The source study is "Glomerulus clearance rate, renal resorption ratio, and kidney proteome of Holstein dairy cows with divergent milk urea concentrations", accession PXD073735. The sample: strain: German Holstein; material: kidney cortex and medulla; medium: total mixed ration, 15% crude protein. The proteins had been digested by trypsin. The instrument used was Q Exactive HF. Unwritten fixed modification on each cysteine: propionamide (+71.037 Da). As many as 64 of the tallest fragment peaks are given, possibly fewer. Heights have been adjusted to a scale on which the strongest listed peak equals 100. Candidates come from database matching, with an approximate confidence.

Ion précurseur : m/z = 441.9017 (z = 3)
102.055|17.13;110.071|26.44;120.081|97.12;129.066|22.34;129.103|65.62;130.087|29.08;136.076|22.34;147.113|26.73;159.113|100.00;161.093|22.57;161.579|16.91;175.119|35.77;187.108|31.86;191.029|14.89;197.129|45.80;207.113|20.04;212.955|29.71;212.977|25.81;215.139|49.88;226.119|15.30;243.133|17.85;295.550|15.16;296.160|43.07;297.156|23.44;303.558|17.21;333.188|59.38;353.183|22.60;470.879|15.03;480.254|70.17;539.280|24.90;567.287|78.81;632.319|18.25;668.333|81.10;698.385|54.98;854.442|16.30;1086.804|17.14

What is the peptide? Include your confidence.
EIAGVSVTSFSAR (confidence 99%)

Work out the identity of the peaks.
y1 175.119
y3 333.188
y4 480.254
y5 567.287
y6 668.333
y8 854.442
b2 243.133
b3-H2O 296.160
b4-H2O 353.183
b6-H2O 539.280
a1 102.055
a2 215.139
internal AG 129.066
internal VS-CO 159.113
internal VS 187.108
immonium F 120.081